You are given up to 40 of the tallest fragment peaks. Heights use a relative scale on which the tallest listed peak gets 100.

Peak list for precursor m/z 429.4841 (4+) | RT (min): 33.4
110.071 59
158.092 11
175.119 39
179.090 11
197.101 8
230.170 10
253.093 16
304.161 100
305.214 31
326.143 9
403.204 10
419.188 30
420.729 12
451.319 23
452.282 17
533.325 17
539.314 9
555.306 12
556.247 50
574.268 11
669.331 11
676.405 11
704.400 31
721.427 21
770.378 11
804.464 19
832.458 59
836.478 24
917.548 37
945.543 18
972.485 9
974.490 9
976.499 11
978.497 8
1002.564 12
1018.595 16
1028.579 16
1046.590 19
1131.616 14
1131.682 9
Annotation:
| m/z | ion |
|---|---|
| 175.119 | y1 +R |
| 304.161 | y2 +E |
| 419.188 | y3 +D |
| 556.247 | y4 +H |
| 669.331 | y5 +L |
| 770.378 | y6 +T |
| 704.400 | b3 +[+304.2071]-RNE |
| 832.458 | b4 +Q |
| 945.543 | b5 +L |
| 1046.590 | b6 +T |
| 158.092 | y1-NH3 |
| 1028.579 | b6-H2O |
| 676.405 | a3 |
| 804.464 | a4 |
| 917.548 | a5 |
| 1018.595 | a6 |
| 253.093 | int. HD |
| 110.071 | immonium H |
| 305.214 | tag ion |
Assignment: [+304.2071]-RNEQLTLHDER (high)
Precursor error: -0.6 ppm
Matched intensity: 69%
Bond coverage: 8 of 10
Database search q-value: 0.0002
Protein: Protein LTV1 homolog (Ltv1, Q6NSQ7)
Position in protein: 247-257
Taxon: Mus musculus
Measured neutral mass: 1713.907 Da

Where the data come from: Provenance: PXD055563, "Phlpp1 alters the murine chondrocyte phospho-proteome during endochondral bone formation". Sample species: Mus musculus. Conditions of this sample: material: chondrocytes; extract: total protein (unenriched); fraction: 03. Digestion: trypsin. Note that the instrument was Orbitrap Fusion Lumos.